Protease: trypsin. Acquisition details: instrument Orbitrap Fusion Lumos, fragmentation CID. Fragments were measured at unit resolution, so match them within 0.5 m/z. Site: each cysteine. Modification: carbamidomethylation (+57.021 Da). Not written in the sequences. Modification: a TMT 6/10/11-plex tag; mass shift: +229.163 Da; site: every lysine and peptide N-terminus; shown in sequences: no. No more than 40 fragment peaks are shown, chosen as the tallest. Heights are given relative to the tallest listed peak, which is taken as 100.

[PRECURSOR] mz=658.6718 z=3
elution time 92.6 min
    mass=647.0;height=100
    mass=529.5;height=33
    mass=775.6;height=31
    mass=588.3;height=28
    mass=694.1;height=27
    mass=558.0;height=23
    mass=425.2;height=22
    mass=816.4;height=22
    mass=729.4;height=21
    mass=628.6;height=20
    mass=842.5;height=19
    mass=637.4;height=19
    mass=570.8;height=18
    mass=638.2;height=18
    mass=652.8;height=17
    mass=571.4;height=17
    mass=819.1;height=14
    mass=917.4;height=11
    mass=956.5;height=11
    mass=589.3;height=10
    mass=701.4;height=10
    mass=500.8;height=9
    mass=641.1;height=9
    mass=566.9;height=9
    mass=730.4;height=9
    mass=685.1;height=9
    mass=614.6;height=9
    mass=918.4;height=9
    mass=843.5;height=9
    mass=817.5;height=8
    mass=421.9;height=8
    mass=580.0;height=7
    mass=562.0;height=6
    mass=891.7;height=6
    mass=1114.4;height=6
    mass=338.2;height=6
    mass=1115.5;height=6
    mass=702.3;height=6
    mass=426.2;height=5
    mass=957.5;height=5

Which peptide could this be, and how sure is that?
LQEELNTTDLYSYR
Match confidence: confident, 99%

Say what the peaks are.
338.2 -> y2, 421.9 -> b5^2, 425.2 -> y3, 426.2 -> y3 iso1, 500.8 -> y8-18^2, 529.5 -> b7^2, 558.0 -> y9-18^2, 566.9 -> y9^2, 570.8 -> b8-18^2, 580.0 -> b8^2, 588.3 -> y4, 589.3 -> y4 iso1, 628.6 -> b9-18^2, 637.4 -> b9^2, 652.8 -> p-18^3, 694.1 -> b10^2, 701.4 -> y5, 702.3 -> y5 iso1, 729.4 -> b4, 730.4 -> b4 iso1, 775.6 -> b11^2, 816.4 -> y6, 817.5 -> y6 iso1, 819.1 -> b12^2, 842.5 -> b5, 843.5 -> b5 iso1, 917.4 -> y7, 918.4 -> y7 iso1, 956.5 -> b6, 957.5 -> b6 iso1, 1114.4 -> y9-18

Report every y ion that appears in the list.
y2, y3, y4, y5, y6, y7 and y9.

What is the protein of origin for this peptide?
tRNA (32-2'-O)-methyltransferase regulator THADA (THADA, Q6YHU6), residues 122 to 135.